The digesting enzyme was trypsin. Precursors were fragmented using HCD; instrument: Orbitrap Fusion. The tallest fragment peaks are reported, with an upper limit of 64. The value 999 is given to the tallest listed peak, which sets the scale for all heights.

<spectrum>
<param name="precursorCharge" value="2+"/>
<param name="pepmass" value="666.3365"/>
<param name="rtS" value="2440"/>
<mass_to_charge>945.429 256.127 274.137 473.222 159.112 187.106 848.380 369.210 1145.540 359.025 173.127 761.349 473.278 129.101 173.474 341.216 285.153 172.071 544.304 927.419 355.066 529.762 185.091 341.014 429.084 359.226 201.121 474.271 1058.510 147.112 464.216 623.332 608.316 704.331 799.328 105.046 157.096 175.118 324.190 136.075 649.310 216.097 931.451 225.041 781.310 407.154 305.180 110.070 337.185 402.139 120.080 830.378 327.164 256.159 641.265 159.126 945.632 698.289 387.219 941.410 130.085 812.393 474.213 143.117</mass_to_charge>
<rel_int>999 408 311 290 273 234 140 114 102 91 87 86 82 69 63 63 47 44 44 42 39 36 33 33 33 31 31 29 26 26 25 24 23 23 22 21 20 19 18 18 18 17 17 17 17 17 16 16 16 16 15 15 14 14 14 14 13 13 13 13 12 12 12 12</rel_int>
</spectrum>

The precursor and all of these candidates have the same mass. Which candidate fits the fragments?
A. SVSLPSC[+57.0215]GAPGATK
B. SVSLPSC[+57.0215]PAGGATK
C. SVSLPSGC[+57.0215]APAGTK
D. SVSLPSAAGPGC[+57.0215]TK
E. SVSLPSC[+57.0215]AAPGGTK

Answer: C

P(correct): 0.99
Ion assignments:
  129.101 y1-H2O
  130.085 y1-NH3
  147.112 y1
  157.096 internal PS-CO
  159.112 a2
  173.127 internal SL-CO
  185.091 internal PS
  187.106 b2
  201.121 internal SL
  256.127 b3-H2O
  274.137 b3
  305.180 y3
  327.164 internal PAGT
  359.226 a4
  369.210 b4-H2O
  387.219 b4
  402.139 internal PSGC[+57.0215]
  464.216 y10-H2O++
  473.222 y10++
  473.278 y5
  529.762 y11++
  544.304 y6
  704.331 y7
  761.349 y8
  830.378 y9-H2O
  848.380 y9
  927.419 y10-H2O
  945.429 y10
  1058.510 y11
  1145.540 y12